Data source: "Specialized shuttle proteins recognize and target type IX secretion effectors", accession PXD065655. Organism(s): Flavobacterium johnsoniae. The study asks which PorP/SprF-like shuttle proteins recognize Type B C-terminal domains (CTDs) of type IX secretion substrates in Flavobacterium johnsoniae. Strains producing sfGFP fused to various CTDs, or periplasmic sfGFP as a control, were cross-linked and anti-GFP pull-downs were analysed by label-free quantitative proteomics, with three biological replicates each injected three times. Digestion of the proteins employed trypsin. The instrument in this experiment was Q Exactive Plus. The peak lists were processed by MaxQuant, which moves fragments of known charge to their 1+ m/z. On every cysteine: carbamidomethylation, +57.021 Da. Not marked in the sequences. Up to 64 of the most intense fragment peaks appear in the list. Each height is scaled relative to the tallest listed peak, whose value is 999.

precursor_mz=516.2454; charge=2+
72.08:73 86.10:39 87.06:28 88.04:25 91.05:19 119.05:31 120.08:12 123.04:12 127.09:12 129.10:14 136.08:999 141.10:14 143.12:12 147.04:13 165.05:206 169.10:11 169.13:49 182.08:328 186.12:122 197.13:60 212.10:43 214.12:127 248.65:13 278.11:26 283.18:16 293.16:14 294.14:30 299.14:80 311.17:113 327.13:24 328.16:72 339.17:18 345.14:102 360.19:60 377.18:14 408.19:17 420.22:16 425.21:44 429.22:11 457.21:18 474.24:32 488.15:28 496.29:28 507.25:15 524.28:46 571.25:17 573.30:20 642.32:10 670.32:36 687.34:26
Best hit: NVNPVYYY (prob. 99%)
Mods: none
Monoisotopic mass: 1030.4760 Da
Bond coverage: 6 of 7
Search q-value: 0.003
Measured neutral mass: 1030.476 Da
Termini: one end was not made by the enzyme
What each peak is:
y1: 182.08
y2: 345.14
b2: 214.12
b3: 328.16
b4: 425.21
b5: 524.28
b6: 687.34
y2-H2O: 327.13
b4-NH3: 408.19
b5-NH3: 507.25
b6-NH3: 670.32
a1: 87.06
a2: 186.12
a5: 496.29
int PV-CO: 169.13
int PV: 197.13
int NP: 212.10
int VNP: 311.17
int PVY: 360.19
imm V: 72.08
imm Y: 136.08